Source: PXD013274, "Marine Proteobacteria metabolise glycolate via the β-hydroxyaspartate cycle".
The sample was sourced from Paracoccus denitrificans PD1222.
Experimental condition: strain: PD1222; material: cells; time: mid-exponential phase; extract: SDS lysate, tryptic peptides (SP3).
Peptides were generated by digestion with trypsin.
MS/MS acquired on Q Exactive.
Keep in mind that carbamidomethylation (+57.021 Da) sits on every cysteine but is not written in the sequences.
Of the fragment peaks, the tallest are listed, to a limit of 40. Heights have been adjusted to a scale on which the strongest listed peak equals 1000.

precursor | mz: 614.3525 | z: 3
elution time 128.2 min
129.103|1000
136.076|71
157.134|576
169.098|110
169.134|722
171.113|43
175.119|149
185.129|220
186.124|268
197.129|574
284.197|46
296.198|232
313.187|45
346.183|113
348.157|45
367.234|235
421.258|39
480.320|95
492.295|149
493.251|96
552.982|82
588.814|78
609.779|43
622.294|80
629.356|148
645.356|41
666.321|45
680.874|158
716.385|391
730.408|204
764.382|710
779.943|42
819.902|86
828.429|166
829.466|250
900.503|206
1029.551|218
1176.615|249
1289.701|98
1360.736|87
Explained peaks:
ion	m/z
y1+	175.12
y3+	421.26
y4+	492.30
y5+	629.36
y6+	716.39
y7+	829.47
y8+	900.50
y9+	1029.55
y10+	1176.62
y10++	588.81
y11+	1289.70
y11++	645.36
y12+	1360.74
y12++	680.87
y13++	730.41
y14++	779.94
b2+	186.12
b2-NH3+	169.10
int(VAL)	284.20
int(PVV)	296.20
int(FEA)	348.16
int(PVVA)	367.23
int(PVVAL)	480.32
Candidate: GKPVVALFEAISHAVFR, probability 0.99
PTMs: none; Chemical formula: C87H137N23O21; Calculated mass: 1840.0359 Da; Precursor mass error: -0.1 ppm; Cleavages seen: 14 of 16; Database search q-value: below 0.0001; Organism: Paracoccus denitrificans; Observed mass: 1840.036 Da; Order taken from the database: G1-K2, V15-F16